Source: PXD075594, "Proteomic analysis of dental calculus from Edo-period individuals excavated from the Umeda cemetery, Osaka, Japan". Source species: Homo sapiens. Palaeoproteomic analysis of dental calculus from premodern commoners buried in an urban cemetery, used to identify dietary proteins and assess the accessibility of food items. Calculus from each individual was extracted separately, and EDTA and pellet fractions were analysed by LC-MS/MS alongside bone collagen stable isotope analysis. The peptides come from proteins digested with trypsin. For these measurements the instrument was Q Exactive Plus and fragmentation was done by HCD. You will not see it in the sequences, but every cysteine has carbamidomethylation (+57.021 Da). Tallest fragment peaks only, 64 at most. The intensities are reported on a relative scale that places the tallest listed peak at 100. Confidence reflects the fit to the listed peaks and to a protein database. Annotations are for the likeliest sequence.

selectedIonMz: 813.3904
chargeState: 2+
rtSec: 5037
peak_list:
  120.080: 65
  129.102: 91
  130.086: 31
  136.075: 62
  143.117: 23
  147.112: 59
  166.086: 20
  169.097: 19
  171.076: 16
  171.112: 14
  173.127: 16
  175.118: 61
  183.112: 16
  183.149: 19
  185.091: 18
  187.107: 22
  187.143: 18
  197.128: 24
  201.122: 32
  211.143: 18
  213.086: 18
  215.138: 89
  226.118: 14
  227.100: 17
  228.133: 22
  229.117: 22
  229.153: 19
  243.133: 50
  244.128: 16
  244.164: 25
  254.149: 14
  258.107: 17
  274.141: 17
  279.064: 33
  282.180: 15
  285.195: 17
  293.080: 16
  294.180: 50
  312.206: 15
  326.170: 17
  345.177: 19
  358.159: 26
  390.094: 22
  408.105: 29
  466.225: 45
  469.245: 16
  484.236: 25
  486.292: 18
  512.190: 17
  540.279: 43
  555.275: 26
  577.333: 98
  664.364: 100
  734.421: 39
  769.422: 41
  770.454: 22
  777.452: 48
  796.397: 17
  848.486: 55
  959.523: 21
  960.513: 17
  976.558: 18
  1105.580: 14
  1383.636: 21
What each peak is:
147.112: y1
294.180: y2
577.333: y5
664.364: y6
777.452: y7
848.486: y8
1105.580: y10
1383.636: y12
243.133: b2
358.159: b3
129.102: y1-18
130.086: y1-17
959.523: y9-17
215.138: a2
390.094: internal EDM[Dioxidation]-18
408.105: internal EDM[Dioxidation]
120.080: F immonium
Matches: {"LEDM[Dioxidation]EQALSPSVFK": 0.90}
Modifications: dioxidation on M4
Chemical formula: C70H112N16O26S
Monoisotopic mass: 1624.7654 Da
Explained intensity: 45%
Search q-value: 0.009
From protein: Plasma protease C1 inhibitor (SERPING1, P05155)
Protein positions: 367-380
Organism: Homo sapiens
Measured neutral mass: 1624.766 Da
Order taken from the database: L1-E2, E5-Q6, P10-V12